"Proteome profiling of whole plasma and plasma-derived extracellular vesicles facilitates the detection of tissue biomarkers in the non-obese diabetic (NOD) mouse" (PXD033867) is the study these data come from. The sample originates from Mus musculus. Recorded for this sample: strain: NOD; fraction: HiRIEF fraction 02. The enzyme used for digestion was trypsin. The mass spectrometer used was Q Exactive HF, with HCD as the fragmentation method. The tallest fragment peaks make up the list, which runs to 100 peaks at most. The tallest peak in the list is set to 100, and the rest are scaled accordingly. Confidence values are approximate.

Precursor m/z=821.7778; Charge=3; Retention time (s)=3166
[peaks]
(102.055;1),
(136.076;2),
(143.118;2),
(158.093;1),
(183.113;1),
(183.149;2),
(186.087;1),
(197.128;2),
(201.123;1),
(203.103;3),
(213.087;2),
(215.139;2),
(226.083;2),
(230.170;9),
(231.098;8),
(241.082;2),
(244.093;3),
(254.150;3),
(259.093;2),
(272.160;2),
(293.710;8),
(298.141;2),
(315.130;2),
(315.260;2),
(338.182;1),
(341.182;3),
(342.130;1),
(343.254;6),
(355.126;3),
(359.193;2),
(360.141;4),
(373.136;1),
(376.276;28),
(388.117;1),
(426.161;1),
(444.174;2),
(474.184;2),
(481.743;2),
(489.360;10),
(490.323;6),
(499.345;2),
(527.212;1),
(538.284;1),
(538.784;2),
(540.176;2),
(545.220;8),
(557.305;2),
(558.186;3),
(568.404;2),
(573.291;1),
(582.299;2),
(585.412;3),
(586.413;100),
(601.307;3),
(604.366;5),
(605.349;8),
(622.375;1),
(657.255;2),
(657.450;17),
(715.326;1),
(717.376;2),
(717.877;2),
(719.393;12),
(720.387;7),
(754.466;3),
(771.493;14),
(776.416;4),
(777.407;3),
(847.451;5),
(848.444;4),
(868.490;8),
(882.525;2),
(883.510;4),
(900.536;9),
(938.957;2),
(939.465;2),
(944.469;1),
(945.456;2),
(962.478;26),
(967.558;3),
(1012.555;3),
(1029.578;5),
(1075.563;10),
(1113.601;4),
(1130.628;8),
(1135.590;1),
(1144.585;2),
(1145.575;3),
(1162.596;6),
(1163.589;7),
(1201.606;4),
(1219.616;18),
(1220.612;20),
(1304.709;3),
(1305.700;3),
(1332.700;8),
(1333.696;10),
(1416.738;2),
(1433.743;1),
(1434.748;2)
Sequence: (+229.16)-IFN(+0.98)NGADLSGITEENAPLK(+229.16) via the M+1 peak
Assignment confidence: fairly confident, 90%
Close rivals: n/a
Theoretical neutral mass: 2461.3106 Da | Matched intensity: 81% | Neutral mass: 2462.312 Da (M+1 peak) | Order taken from the database: none
Matched peaks: 376.276 is y1, 489.360 is y2, 586.413 is y3, 293.710 is y3²⁺, 657.450 is y4, 771.493 is y5, 900.536 is y6, 1029.578 is y7, 1130.628 is y8, 343.254 is b1, 490.323 is b2, 605.349 is b3, 719.393 is b4, 776.416 is b5, 847.451 is b6, 962.478 is b7, 1075.563 is b8, 1162.596 is b9, 1219.616 is b10, 1332.700 is b11, 1433.743 is b12, 568.404 is y3-H2O, 754.466 is y5-NH3, 882.525 is y6-H2O, 883.510 is y6-NH3, 1012.555 is y7-NH3, 1113.601 is y8-NH3, 557.305 is y8-NH3²⁺, 944.469 is b7-H2O, 945.456 is b7-NH3, 1144.585 is b9-H2O, 1145.575 is b9-NH3, 1201.606 is b10-H2O, 315.260 is a1, 1304.709 is a11, 158.093 is internal NA-CO, 183.113 is internal LS-H2O, 186.087 is internal NA, 197.128 is internal IT-H2O, 201.123 is internal LS, 203.103 is internal TE-CO, 213.087 is internal TE-H2O, 215.139 is internal IT, 226.083 is internal EN-H2O, 231.098 is internal TE, 241.082 is internal EE-H2O, 244.093 is internal EN, 254.150 is internal GIT-H2O, 259.093 is internal EE, 272.160 is internal GIT, 315.130 is internal ENA, 342.130 is internal TEE-H2O, 355.126 is internal EEN-H2O, 359.193 is internal SGIT, 360.141 is internal TEE, 373.136 is internal EEN, 444.174 is internal EENA, 474.184 is internal TEEN, 102.055 is Imm-E, 230.170 is cleaved tag, 1220.612 is b10 iso1, 1333.696 is b11 iso1, 1434.748 is b12 iso1